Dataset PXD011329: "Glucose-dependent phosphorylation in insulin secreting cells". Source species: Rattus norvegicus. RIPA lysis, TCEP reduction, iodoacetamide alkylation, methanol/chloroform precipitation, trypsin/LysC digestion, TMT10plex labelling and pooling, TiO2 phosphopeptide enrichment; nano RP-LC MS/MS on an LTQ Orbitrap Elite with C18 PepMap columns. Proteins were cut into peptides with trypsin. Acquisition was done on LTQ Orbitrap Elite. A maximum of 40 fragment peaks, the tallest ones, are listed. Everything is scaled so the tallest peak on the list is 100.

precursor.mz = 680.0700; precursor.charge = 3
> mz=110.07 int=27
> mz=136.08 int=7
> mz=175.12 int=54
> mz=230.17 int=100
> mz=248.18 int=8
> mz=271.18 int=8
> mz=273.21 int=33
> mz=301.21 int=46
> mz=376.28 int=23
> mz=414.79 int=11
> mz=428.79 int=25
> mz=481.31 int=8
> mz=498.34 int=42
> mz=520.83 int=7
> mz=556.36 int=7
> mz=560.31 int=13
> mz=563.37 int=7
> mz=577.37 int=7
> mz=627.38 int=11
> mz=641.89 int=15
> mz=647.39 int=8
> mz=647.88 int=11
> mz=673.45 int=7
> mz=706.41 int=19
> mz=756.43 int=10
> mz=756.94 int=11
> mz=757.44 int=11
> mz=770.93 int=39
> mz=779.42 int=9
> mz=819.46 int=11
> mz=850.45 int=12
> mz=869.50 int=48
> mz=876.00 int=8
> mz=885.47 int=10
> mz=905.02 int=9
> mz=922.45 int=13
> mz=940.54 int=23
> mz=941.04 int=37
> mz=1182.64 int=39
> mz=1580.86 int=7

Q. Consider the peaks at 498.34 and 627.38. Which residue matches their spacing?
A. The gap amounts to 129.04; the matching residue is glutamate (E) at residue mass 129.04.

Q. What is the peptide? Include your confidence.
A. [+229.1629]-APTK[+229.1629]PSIEEEPLLR
Posterior probability: 99%

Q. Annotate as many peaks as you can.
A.
ion	m/z
y1	175.12
y4	498.34
y5	627.38
y6	756.43
y7	885.47
y10	1182.64
y13^2+	869.50
b1	301.21
b4^2+	428.79
b6^2+	520.83
b7^2+	577.37
b8^2+	641.89
b9^2+	706.41
b10^2+	770.93
b11^2+	819.46
b12^2+	876.00
y2-17	271.18
y4-17	481.31
a1	273.21
internal-PTK[+229.1629]	556.36
intact tag	230.17